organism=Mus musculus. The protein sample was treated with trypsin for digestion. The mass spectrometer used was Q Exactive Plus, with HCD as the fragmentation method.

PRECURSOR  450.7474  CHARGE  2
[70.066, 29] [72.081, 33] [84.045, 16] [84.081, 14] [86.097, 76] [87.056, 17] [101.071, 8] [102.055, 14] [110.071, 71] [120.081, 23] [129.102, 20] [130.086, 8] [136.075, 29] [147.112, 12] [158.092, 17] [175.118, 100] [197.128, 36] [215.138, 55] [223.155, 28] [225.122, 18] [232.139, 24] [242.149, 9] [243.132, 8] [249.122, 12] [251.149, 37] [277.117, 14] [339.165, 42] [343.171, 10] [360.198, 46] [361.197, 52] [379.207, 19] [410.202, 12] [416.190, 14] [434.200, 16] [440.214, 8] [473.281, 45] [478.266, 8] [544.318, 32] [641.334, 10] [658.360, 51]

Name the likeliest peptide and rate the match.
ELNALQGR (prob. 0.99)

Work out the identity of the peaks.
175.118 → y(1)
232.139 → y(2)
360.198 → y(3)
473.281 → y(4)
544.318 → y(5)
658.360 → y(6)
243.132 → b(2)
158.092 → y(1)-NH3
343.171 → y(3)-NH3
641.334 → y(6)-NH3
225.122 → b(2)-H2O
339.165 → b(3)-H2O
410.202 → b(4)-H2O
102.055 → a(1)
215.138 → a(2)
242.149 → internal LQ
84.045 → immonium E-H2O
86.097 → immonium L/I
87.056 → immonium N
101.071 → immonium Q

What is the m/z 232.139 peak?
m/z 232.139 represents y(2), namely the last 2 residues (GR), charge 1+.

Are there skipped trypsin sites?
It has none.

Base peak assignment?
The ion y(1) accounts for m/z 175.118: the last residue (R), charge 1+.